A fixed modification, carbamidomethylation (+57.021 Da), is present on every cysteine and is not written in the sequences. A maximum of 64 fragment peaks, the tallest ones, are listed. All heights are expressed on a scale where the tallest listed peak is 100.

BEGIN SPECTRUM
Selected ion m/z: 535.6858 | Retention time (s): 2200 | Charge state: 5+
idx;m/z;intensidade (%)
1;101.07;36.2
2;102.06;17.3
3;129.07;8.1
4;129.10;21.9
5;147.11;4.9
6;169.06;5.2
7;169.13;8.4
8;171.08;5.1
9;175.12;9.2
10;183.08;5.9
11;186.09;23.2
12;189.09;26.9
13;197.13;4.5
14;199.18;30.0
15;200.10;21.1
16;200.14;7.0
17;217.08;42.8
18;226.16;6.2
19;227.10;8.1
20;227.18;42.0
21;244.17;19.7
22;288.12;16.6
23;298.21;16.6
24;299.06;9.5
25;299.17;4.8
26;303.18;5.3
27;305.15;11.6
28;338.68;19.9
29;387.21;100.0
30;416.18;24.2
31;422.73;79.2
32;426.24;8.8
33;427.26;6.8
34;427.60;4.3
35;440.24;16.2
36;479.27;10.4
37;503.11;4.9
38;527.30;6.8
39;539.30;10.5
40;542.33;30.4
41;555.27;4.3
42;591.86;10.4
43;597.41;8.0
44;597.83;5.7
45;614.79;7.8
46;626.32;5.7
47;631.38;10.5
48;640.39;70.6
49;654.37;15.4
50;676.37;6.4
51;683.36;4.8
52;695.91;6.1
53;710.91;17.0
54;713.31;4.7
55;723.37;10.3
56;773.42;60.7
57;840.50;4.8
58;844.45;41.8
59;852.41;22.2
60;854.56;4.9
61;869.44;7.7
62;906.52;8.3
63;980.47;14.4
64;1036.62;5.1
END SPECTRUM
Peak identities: 147.11 y1 +K, 244.17 y2 +P, 597.41 y5 +PKK, 542.33 y9^2, 591.86 y10^2 +V, 640.39 y11^2 +P, 427.26 y11^3, 217.08 b2 +SE, 288.12 b3 +A, 416.18 b4 +Q, 713.31 b7 +PEA, 129.10 y1-H2O, 226.16 y2-H2O, 631.38 y11-H2O^2, 695.91 y12-NH3^2, 189.09 a2, 426.24 internal-PEAK, 101.07 imm(Q), 102.06 imm(E)
Candidate peptides:
- SEAQPEAKPEAEQPVTQEKPKKPK	0.90
Mass error: -1.8 ppm
Bond coverage: 10 of 23
Precursor neutral mass: 2673.393 Da
Likely interfering peptide: LIAPHVHQR [z=2] - 175.12 y1, 227.18 b2, 298.21 b3, 303.18 y2, 440.24 y3, 539.30 y4, 676.37 y5, 773.42 y6, 844.45 y7

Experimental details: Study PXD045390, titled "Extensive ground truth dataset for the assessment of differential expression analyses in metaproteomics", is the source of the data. The proteins had been digested by trypsin. Note that the data were acquired on Orbitrap Exploris 480 with HCD fragmentation.